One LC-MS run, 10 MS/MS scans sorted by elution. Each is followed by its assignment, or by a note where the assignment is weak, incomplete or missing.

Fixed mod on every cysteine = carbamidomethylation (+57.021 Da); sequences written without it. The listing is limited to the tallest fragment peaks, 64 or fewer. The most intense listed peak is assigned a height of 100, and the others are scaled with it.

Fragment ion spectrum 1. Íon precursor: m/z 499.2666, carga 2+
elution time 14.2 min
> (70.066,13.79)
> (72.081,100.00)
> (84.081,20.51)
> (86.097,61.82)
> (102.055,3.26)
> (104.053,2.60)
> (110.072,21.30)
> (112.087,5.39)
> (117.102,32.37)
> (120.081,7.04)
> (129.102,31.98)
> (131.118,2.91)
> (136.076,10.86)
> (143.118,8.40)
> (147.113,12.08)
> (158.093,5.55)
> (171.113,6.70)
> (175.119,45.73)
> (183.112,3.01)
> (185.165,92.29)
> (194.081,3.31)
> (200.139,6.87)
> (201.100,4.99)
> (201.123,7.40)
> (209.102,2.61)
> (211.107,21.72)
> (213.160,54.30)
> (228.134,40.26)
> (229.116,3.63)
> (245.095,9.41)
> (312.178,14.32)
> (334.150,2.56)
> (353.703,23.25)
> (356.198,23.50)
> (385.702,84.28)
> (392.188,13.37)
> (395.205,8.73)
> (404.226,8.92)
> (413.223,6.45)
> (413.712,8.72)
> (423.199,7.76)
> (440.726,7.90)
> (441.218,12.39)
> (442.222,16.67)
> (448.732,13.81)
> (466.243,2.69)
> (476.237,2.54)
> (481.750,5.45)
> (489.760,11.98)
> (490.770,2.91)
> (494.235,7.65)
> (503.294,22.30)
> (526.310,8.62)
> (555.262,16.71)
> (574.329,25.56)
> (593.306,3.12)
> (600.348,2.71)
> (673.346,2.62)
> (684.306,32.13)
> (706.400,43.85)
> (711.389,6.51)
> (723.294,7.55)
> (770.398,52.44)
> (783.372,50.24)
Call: LGDHAVSAAR isolated at M+1
ID confidence: 0.99
Bonds covered: 7 of 9; Neutral mass: 996.519 Da (M+1 peak); Stretches of unproven order: S7-A9
Peak identities: imm(V) 72.08, imm(L/I) 86.10, imm(H) 110.07, imm(R-NH3) 112.09, a2 143.12, y1-NH3 158.09, b2 171.11, y1 175.12, y7 2+ 356.20, a4 395.21, y4 404.23, y8 2+ 413.71, b4 423.20, y9 2+ 442.22, a5 466.24, parent-H2O 2+ 489.76, b5 494.24, y5 503.29, y6 574.33, b6 593.31, y7 711.39

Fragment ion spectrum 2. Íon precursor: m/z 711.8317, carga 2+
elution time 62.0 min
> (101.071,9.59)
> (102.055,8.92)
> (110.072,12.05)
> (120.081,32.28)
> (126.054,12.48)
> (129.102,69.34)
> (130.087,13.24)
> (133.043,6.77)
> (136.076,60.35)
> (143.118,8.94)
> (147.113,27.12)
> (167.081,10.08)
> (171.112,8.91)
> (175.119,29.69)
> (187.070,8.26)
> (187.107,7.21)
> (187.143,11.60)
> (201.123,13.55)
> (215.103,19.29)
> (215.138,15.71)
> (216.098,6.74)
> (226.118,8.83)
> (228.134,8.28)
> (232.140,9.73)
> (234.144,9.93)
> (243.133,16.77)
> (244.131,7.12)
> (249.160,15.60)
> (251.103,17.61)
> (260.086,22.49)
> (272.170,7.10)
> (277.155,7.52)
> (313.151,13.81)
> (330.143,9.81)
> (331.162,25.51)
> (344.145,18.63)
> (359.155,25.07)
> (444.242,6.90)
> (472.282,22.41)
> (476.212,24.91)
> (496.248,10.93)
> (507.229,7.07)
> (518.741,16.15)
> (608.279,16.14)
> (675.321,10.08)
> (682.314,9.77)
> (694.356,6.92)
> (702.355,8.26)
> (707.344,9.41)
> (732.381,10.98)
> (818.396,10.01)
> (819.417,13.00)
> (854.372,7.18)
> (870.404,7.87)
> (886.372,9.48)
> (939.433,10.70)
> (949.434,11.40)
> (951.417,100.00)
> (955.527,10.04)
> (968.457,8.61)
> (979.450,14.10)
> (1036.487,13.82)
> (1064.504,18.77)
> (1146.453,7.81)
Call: VDEVCSPYPIDK isolated at M+1
ID confidence: 0.99
Bonds covered: 7 of 11; Neutral mass: 1421.649 Da (M+1 peak); Stretches of unproven order: V1-D2, P7-Y8, P9-D11
Peak identities: imm(E) 102.06, y1-H2O 129.10, y1-NH3 130.09, imm(C(cam)) 133.04, imm(Y) 136.08, y1 147.11, a2 187.11, b2 215.10, y2-H2O 244.13, b3 344.15, y4 472.28, y6 732.38, y7 819.42, y8 979.45

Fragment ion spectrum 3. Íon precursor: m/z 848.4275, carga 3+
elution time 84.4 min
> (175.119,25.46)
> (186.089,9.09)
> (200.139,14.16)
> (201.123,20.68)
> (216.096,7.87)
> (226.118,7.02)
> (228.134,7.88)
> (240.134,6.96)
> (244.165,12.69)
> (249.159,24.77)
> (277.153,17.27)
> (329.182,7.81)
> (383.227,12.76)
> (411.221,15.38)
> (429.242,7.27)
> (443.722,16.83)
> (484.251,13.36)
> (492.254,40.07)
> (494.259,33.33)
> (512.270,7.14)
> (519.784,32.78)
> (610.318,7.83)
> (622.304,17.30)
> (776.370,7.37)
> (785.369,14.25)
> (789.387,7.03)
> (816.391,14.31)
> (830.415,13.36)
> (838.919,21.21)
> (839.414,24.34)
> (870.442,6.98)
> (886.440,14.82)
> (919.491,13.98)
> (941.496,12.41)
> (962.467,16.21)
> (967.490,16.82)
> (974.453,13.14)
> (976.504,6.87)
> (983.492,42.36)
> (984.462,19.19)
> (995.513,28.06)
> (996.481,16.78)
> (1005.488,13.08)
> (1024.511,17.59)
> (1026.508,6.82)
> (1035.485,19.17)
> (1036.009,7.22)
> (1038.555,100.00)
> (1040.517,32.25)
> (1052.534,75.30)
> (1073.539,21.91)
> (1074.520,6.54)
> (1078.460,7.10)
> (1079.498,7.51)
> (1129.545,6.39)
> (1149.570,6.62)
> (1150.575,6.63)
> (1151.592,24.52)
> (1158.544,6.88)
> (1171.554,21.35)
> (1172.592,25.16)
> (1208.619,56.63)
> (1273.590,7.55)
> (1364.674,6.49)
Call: LLSVM[Oxidation]GDSNVNLHYIYTFFHR isolated at M+1
ID confidence: 0.20
Alternative assignments: NKLENTANDGTMKLNLQYFAEK isolated at M+1, probability 0.20
Neutral mass: 2542.261 Da (M+1 peak)
Peak identities, taking the likeliest candidate: y1 175.12, y7 2+ 492.25, y6 870.44, y7 983.49, y8-NH3 1129.55, y19 2+ 1158.54

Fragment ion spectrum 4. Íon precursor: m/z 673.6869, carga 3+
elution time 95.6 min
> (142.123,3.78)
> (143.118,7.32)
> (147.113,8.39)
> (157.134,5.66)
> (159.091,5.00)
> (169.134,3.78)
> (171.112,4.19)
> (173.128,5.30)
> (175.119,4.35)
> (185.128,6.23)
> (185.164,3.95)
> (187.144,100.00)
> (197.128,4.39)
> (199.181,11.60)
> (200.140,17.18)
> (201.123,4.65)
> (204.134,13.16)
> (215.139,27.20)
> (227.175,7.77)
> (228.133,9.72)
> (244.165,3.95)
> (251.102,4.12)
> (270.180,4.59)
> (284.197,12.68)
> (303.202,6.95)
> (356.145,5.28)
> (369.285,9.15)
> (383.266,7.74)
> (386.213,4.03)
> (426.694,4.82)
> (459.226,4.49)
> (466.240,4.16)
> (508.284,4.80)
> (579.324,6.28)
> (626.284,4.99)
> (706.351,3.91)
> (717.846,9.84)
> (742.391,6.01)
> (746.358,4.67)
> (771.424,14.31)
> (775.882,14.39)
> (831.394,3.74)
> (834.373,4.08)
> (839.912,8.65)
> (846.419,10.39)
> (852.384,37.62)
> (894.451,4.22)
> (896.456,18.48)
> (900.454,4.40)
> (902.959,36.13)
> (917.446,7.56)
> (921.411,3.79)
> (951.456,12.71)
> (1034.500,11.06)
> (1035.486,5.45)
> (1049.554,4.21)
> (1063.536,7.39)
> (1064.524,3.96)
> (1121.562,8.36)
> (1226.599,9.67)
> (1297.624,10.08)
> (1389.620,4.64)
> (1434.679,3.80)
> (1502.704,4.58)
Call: no confident match
Neutral mass: 2018.039 Da

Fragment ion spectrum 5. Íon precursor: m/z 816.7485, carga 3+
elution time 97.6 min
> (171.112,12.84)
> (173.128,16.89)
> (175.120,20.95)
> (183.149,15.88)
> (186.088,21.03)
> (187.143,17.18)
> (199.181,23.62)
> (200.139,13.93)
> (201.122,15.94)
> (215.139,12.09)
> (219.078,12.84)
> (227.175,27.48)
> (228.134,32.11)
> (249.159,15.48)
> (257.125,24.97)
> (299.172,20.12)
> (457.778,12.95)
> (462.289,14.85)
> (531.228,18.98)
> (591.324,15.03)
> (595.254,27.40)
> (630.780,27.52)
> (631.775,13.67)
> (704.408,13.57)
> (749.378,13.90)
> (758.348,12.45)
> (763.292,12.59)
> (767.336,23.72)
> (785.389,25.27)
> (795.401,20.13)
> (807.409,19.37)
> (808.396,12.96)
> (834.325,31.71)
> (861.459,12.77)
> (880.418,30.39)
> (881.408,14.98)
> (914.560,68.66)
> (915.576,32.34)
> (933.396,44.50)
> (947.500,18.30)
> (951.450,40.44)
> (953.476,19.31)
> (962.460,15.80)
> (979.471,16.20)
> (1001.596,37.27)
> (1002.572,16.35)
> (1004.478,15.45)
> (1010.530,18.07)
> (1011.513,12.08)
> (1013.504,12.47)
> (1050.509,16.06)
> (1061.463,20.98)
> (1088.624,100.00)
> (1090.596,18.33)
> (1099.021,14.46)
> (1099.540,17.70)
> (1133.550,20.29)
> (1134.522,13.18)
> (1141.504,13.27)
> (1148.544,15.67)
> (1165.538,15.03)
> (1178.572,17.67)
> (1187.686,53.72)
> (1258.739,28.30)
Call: GDDKAM[Oxidation]EAVQQAVSSPLLETTIK isolated at M+1
ID confidence: 0.99
Bonds covered: 12 of 22; Neutral mass: 2447.224 Da (M+1 peak); Stretches of unproven order: G1-E7, P16-L17, T20-K23
Peak identities: int. AV 171.11, int. TI-CO 187.14, int. LL-CO 199.18, int. KA 200.14, int. TI 215.14, int. AM[Oxidation] 219.08, int. LL 227.18, int. VQ 228.13, int. QQ 257.13, int. AVQ 299.17, y8 2+ 457.78, y4 462.29, b10 2+ 531.23, y5 591.32, b11 2+ 595.25, b12 2+ 630.78, y6 704.41, b15-H2O 2+ 758.35, b7 763.29, b15 2+ 767.34, b8 834.33, y8 914.56, b9 933.40, y9 1001.60, b10 1061.46, y10 1088.62, y11 1187.69, y12 1258.74

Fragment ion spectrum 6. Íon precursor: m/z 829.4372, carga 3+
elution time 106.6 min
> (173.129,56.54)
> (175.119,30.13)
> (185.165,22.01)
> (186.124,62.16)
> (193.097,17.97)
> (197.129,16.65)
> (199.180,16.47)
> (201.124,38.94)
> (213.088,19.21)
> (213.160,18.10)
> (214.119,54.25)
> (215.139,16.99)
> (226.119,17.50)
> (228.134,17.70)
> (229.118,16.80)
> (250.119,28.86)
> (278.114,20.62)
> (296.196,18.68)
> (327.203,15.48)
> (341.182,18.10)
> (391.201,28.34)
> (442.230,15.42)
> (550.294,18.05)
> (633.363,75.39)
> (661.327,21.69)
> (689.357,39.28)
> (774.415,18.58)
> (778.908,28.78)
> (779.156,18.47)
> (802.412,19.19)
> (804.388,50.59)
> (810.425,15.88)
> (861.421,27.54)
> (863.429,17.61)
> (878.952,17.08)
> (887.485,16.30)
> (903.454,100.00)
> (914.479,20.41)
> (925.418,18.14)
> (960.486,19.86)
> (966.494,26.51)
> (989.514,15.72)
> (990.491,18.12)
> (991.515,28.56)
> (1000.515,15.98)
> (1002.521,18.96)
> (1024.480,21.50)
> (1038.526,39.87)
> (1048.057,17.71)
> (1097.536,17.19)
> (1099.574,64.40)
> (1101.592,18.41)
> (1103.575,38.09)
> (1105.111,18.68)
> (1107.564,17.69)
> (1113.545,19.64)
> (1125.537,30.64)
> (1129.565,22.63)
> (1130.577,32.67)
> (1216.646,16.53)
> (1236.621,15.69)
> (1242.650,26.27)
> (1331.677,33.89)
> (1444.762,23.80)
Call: no peptide assigned
Neutral mass: 2485.290 Da

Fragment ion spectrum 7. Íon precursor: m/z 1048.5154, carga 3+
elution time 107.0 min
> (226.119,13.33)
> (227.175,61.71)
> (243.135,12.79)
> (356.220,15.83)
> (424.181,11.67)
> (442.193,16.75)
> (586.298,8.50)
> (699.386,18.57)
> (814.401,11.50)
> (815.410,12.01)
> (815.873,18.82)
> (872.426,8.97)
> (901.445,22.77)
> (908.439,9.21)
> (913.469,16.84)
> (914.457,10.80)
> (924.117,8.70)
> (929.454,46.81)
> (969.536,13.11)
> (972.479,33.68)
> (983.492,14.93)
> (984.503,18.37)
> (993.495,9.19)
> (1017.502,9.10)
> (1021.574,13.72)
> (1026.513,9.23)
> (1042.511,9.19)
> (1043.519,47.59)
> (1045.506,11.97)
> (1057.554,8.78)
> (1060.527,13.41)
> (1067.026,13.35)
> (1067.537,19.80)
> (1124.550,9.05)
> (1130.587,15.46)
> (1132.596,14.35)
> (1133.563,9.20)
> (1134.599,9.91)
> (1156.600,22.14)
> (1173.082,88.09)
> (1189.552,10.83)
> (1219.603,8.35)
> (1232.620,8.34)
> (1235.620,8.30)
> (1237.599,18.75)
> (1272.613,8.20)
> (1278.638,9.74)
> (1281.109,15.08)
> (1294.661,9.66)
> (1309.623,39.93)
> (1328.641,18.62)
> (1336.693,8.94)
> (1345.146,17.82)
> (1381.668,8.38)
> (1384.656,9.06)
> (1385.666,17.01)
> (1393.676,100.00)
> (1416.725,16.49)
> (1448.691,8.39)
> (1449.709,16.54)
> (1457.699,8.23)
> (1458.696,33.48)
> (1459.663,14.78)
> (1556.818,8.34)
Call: LLEPAGSEPDFTRGTLEGDIAASDITFYR isolated at M+2
ID confidence: 0.99
Bonds covered: 18 of 28; Neutral mass: 3142.524 Da (M+2 peak); Stretches of unproven order: F11-L16, G18-D19, T26-R29
Peak identities: int. PAG 226.12, b2 227.18, int. LE 243.14, b3 356.22, int. PAGSE 442.19, y4 586.30, y5 699.39, y6 814.40, y6 isotope 815.41, y7 901.45, y26 3+ 929.45, y8 972.48, y18-H2O 2+ 984.50, b19 2+ 993.50, y9 1043.52, y19 2+ 1067.03, y19 2+ isotope 1067.54, y20 2+ 1124.55, y10 1156.60, y21 2+ 1173.08, y22 2+ 1237.60, y23-NH3 2+ 1272.61, b25 2+ 1278.64, y23 2+ 1281.11, y24 2+ 1309.62, y12 1328.64, y25 2+ 1345.15, y26-H2O 2+ 1384.66, y26 2+ 1393.68, y13 1457.70, y13 isotope 1458.70

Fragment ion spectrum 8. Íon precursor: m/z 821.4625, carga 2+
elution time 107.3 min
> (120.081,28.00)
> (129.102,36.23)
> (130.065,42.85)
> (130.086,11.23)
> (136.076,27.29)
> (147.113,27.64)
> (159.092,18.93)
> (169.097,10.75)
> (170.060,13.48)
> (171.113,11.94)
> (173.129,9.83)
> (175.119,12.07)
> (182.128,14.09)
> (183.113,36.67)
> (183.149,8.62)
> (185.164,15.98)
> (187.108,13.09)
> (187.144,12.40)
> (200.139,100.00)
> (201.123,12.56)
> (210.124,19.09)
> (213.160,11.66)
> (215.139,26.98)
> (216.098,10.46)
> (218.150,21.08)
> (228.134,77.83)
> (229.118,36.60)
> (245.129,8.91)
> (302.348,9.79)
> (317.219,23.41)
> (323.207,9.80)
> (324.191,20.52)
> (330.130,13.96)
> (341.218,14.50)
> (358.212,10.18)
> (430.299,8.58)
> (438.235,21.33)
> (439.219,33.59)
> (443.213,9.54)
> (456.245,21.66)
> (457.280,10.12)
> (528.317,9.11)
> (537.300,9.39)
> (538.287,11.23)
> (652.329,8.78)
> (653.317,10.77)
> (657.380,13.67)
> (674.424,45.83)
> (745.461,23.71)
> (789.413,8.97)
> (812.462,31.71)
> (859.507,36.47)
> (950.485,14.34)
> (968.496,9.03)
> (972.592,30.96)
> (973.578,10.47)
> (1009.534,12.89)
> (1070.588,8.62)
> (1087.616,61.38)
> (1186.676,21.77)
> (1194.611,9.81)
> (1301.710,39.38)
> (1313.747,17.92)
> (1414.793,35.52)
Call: unidentified
Neutral mass: 1640.910 Da

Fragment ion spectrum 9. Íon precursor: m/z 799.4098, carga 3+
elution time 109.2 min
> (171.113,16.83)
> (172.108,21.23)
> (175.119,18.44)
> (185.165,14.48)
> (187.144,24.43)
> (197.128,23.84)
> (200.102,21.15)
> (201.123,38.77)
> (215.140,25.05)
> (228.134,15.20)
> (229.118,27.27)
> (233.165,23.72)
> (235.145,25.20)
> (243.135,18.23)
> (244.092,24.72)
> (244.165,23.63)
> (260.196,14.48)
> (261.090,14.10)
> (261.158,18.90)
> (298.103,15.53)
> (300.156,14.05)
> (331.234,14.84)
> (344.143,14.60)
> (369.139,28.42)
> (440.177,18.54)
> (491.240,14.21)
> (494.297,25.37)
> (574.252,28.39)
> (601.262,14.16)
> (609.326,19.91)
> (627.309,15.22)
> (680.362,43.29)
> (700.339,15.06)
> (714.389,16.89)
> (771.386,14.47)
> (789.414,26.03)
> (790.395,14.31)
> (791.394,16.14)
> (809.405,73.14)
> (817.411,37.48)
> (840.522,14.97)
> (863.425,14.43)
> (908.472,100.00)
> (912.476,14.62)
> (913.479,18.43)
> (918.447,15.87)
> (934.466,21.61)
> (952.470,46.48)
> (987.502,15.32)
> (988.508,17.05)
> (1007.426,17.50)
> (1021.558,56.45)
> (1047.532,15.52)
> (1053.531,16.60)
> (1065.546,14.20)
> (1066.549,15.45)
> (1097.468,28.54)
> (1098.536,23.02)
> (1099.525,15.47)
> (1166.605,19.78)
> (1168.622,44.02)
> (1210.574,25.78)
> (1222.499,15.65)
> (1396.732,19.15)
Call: QADAAADDKIDLFLVEADYALK isolated at M+1
ID confidence: 0.95
Bonds covered: 11 of 21; Neutral mass: 2395.208 Da (M+1 peak); Stretches of unproven order: Q1-A2, D3-I10, D11-L12, L21-K22
Peak identities: a2 172.11, b2 200.10, int. ID-CO 201.12, int. ID 229.12, int. LF-CO 233.17, y2 260.20, int. LF 261.16, b3-NH3 298.10, int. VEA 300.16, y3 331.23, b4-NH3 369.14, b5-NH3 440.18, b10-H2O 2+ 491.24, y4 494.30, y5 609.33, y6 680.36, y7-H2O 791.39, y7 809.41, y8 908.47, y9 1021.56, b11-NH3 1097.47, y10 1168.62, y12 1396.73

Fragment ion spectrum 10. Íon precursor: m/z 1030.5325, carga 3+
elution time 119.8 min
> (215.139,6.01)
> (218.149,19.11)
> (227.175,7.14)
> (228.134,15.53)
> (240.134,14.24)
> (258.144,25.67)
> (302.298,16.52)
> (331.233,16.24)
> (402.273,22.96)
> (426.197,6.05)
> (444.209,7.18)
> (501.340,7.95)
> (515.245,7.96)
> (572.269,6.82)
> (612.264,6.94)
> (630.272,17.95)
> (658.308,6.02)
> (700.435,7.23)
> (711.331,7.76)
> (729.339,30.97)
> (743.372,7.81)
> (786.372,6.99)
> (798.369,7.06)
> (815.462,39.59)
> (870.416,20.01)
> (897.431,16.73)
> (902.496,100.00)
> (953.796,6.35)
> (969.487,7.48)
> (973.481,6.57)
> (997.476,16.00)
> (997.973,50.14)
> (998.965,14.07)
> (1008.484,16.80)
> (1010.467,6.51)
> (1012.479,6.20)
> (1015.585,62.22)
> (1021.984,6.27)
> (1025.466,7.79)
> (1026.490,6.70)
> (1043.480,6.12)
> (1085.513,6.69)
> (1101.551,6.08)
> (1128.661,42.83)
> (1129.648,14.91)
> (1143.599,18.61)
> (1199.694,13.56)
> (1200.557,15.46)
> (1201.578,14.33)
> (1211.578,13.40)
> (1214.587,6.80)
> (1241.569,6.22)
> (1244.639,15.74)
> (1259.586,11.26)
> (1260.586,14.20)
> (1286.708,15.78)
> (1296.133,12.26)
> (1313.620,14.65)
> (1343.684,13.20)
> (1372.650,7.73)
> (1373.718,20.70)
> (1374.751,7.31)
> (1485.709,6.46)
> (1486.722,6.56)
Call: SAVADADVSVQSELLTESSALLSDAQVALAK isolated at M+1
ID confidence: 0.99
Bonds covered: 18 of 30; Neutral mass: 3088.576 Da (M+1 peak); Stretches of unproven order: S1-V3, A4-D5, S9-E13, L15-S18, A25-Q26, A30-K31
Peak identities: int. LT 215.14, y2 218.15, int. LL 227.18, int. VQ 228.13, b3-H2O 240.13, b3 258.14, y3 331.23, y4 402.27, b5-H2O 426.20, b5 444.21, y5 501.34, b6 515.25, b7-H2O 612.26, b7 630.27, y7 700.44, b8-H2O 711.33, b8 729.34, b9-H2O 798.37, y8 815.46, b10-H2O 897.43, y9 902.50, y10 1015.59, b11-NH3 1026.49, y11 1128.66, y12 1199.69, b13-H2O 1241.57, b13 1259.59, b13 isotope 1260.59, y13 1286.71, b14 1372.65

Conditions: Digestion: trypsin.